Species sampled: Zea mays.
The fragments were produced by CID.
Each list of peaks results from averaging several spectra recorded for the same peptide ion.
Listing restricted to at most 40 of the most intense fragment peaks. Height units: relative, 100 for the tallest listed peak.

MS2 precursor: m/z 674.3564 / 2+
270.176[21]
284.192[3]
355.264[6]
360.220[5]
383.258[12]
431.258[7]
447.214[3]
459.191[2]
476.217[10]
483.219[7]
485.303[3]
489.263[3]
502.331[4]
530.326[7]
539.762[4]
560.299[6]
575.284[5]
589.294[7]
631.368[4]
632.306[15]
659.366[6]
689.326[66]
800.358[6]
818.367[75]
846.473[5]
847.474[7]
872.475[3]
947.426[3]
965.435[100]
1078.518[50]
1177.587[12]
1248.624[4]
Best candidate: VAVLFEGGVWDR
Confidence: 99%
Modifications: none
Explained intensity: 95%
Cleavages seen: 9 of 11
Fragment assignments: {"b_3": 270.176, "internal-AVL": 284.192, "a_4": 355.264, "internal-VLF": 360.220, "b_4": 383.258, "internal-AVLF": 431.258, "internal-LFEG": 447.214, "y_3-NH3": 459.191, "y_3": 476.217, "y_8++": 483.219, "internal-VLFE": 489.263, "a_5": 502.331, "b_5": 530.326, "y_9++": 539.762, "y_4": 575.284, "y_10++": 589.294, "a_6": 631.368, "y_5": 632.306, "b_6": 659.366, "y_6": 689.326, "y_7-H2O": 800.358, "y_7": 818.367, "b_9": 872.475, "y_8-H2O": 947.426, "y_8": 965.435, "y_9": 1078.518, "y_10": 1177.587, "y_11": 1248.624}